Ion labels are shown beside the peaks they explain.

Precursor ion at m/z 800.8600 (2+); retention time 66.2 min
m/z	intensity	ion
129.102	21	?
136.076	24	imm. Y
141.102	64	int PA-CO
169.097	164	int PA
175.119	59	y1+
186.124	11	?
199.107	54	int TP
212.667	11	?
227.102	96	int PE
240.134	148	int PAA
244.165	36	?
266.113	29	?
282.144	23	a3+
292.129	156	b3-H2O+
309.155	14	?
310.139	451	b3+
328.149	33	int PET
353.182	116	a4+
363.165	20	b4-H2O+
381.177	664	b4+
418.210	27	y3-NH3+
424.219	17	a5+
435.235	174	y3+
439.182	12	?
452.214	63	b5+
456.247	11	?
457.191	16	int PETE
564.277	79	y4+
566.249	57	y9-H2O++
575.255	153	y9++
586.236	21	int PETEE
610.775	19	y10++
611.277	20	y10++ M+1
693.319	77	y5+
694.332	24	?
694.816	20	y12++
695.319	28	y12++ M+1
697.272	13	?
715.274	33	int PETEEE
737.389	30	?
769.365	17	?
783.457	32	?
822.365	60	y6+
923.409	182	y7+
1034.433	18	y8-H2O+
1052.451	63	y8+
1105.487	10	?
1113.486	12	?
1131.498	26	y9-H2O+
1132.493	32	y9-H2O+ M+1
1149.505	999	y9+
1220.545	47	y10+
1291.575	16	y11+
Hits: {"(pyro)-QTPAAPETEEEPYR": "99%"}
Modifications: cyclisation to pyroglutamate on the N-terminus
Molecular formula: C69H101N17O27
Calculated monoisotopic mass: 1599.7053 Da
Precursor error: +0.1 ppm
Matched intensity: 94%
Cleavages seen: 11 of 13
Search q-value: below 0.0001
Source protein: Metaxin-1 (Mtx1, P47802)
Taxon: Mus musculus
Neutral mass: 1599.705 Da
Residues the ladder does not order: Q1-T2, P12-Y13

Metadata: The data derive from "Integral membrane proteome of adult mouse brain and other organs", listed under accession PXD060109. Sample organism: Mus musculus. Conditions of this sample: genotype: wild type; material: heart; extract: integral membrane fraction (carbonate-extracted); time: adult. Digestion was done with trypsin.